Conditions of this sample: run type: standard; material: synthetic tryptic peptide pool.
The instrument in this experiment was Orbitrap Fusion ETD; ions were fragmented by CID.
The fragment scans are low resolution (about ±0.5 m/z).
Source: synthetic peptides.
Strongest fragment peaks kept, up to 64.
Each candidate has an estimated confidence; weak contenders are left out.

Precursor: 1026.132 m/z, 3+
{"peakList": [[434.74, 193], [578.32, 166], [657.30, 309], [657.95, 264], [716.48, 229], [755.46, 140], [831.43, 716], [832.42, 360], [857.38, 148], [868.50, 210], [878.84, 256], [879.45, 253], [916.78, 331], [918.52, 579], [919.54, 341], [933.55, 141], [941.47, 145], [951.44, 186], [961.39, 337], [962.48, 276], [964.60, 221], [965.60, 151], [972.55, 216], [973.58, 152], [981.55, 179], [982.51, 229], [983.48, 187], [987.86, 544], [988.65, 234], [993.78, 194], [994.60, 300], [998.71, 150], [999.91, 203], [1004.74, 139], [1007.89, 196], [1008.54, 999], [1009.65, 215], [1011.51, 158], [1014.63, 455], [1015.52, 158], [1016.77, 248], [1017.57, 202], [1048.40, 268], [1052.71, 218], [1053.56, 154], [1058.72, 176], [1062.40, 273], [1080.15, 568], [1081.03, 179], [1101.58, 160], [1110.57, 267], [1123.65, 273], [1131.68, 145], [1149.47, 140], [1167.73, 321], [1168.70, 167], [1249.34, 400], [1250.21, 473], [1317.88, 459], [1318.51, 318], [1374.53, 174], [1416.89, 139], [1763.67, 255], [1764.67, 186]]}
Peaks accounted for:
755.46: y7
868.50: y8
434.74: y8^2
716.48: y13^2
1110.57: y21^2
1167.73: y22^2
1249.34: y23^2
1317.88: y24^2
879.45: y24^3
1374.53: y25^2
916.78: y25^3
987.86: y27^3
857.38: b7
972.55: b8
1101.58: b9 or y21-H2O^2
973.58: b8 iso1
Likeliest peptide: DNVIHYDDEGGGEEDTQ(+0.98)AFDIGALRNPK
Estimated confidence: 70%
Close rivals: another sequence or form (prob. 30%)